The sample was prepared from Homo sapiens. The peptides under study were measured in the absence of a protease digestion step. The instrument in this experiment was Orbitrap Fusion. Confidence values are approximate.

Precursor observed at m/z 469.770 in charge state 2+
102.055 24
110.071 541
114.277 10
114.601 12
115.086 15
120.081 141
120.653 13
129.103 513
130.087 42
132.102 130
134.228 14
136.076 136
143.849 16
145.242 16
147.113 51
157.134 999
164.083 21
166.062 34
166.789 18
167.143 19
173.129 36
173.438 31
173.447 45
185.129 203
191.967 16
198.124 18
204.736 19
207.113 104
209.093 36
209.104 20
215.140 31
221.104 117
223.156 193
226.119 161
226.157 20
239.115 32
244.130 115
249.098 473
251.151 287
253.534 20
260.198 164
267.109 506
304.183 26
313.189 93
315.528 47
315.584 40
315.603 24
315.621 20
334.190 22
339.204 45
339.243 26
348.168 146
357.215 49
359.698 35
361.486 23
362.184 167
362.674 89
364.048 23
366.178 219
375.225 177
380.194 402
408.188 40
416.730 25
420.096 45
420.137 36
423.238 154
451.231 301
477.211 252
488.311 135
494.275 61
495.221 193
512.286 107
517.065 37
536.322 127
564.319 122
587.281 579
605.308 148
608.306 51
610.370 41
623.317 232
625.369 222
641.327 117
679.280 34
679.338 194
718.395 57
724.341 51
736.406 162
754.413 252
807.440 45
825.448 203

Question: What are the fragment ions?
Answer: 102.06 imm. E; 110.07 imm. H; 132.10 y1+; 157.13 a2+; 185.13 b2+; 226.12 b4++; 260.20 y2+; 304.18 y5-H2O++; 313.19 y5++; 357.22 y3-H2O+; 362.18 IEH-H2O internal; 366.18 HLD internal; 375.23 y3+; 380.19 IEH internal; 423.24 a4+; 451.23 b4+; 488.31 y4+; 494.28 HLDK internal; 495.22 EHLD internal; 536.32 a5+; 564.32 b5+; 625.37 y5+; 679.34 b6+; 736.41 y6-H2O+; 754.41 y6+; 807.44 b7+

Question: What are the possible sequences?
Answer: AIEHLDKI (99%)